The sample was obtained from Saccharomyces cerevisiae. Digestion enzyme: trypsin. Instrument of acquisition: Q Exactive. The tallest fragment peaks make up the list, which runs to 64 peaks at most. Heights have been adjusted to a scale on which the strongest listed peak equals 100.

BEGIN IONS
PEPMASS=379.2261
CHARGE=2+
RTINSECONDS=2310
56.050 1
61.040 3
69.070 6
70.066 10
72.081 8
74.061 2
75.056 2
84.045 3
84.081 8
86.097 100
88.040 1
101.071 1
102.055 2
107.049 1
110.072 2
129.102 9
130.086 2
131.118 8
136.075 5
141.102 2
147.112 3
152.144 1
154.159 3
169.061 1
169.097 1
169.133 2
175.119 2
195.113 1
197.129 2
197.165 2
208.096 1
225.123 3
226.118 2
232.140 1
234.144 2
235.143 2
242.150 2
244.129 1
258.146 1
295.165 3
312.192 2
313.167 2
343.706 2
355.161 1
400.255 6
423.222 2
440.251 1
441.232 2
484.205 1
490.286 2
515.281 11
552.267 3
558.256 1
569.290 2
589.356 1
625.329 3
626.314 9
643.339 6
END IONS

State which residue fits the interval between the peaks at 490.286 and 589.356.
Observed difference: 99.070. Matching residue: valine (V). Residue mass: 99.068.

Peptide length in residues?
A total of 7 residues.

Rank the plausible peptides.
1. APVTIEK, probability 0.90

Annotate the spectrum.
y1+ (147.112); y4+ (490.286); y5+ (589.356); y6++ (343.706); b2+ (169.097); y1-H2O+ (129.102); y1-NH3+ (130.086); y2-H2O+ (258.146); a2+ (141.102); int PV-CO (169.133); int PV (197.129); immonium P (70.066); immonium V (72.081); immonium T (74.061); immonium E-H2O (84.045); immonium K-NH3 (84.081); immonium L/I (86.097); immonium E (102.055)

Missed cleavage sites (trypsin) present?
No, none.

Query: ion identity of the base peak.
The peak at m/z 86.097 belongs to immonium L/I, i.e. the immonium ion of leucine or isoleucine.

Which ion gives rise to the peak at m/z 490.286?
m/z 490.286 is assigned as y4+, that is, the last 4 residues (TIEK), charge 1+.

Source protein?
Transaminated amino acid decarboxylase (ARO10, Q06408), residues 2 to 8.